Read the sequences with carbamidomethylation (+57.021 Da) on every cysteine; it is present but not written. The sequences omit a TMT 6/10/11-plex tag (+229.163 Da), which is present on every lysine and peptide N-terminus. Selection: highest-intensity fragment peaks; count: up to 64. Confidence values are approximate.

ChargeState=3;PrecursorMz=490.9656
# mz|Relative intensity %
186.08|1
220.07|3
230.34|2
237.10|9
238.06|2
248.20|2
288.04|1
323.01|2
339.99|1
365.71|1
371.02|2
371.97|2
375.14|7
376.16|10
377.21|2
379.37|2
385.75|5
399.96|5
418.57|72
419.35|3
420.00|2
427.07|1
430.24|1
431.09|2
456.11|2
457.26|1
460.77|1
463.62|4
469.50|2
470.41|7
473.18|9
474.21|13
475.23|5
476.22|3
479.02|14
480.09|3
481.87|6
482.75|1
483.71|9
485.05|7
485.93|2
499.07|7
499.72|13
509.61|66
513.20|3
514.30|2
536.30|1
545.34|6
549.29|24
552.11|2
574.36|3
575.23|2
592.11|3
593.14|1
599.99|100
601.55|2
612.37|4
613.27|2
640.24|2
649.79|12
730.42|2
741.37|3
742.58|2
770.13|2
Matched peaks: 375.14 y3, 474.21 y4, 475.23 y4 13C, 499.72 b8++, 513.20 b3, 545.34 y5, 549.29 b9++, 612.37 b4, 613.27 b4 13C, 730.42 y7, 741.37 b5
First choice: ALVVEGQAVSLR - fairly confident
Monoisotopic mass: 1469.8769 Da
Precursor mass error: -1.3 ppm
Intensity explained: 16%
Bonds covered: 6 of 11
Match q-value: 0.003
Measured neutral mass: 1469.875 Da
Order taken from the database: A1-V3, G6-Q7, S10-R12

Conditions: Organisms in this study: Homo sapiens and Mus musculus. For digestion, trypsin was used. Fragmentation was done with CID. Fragment masses are of low resolution, good to about 0.5 m/z.